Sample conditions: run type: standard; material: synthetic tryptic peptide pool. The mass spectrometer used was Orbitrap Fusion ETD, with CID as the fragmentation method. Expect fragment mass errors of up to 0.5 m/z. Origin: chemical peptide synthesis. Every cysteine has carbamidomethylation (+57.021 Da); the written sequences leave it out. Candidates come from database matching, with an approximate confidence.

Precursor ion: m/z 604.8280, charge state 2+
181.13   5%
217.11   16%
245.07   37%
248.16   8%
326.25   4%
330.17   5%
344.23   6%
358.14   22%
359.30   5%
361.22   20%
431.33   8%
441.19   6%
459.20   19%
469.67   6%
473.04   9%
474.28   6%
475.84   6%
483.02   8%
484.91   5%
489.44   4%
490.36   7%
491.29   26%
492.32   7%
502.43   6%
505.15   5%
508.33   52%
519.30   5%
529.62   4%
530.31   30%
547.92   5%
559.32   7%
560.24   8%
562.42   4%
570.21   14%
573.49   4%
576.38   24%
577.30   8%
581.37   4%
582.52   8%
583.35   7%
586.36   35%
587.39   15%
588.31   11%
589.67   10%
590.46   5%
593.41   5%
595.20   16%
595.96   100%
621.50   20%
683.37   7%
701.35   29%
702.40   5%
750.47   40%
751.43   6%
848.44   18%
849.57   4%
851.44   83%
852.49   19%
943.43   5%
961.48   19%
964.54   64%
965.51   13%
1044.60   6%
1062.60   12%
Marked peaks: 248.16 y2 +TK; 361.22 y3 +I; 508.33 y4 +F; 621.50 y5 +L; 750.47 y6 +E; 851.44 y7 +T; 964.54 y8 +L; 483.02 y8²⁺; 245.07 b2 +DE; 358.14 b3 +L; 459.20 b4 +T; 701.35 b6 +EL; 848.44 b7 +F; 961.48 b8 +I; 1062.60 b9 +T; 344.23 y3-NH3; 490.36 y4-H2O; 491.29 y4-NH3; 441.19 b4-H2O; 570.21 b5-H2O; 683.37 b6-H2O; 943.43 b8-H2O; 1044.60 b9-H2O; 217.11 a2; 330.17 a3; 431.33 a4; 560.24 a5; 595.96 parent-H2O²⁺; 359.30 b3 13C; 492.32 y4-NH3 13C; 702.40 b6 13C; 751.43 y6 13C; 849.57 b7 13C; 852.49 y7 13C; 965.51 y8 13C
Sequence: DELTELFITK
Confidence: 0.99
Modifications: none
Precursor mass error: +6.5 ppm
Explained intensity: 73%
Bond coverage: 8 of 9
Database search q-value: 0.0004
Precursor neutral mass: 1207.641 Da
Termini: one end was not made by the enzyme
Residues the ladder does not order: D1-E2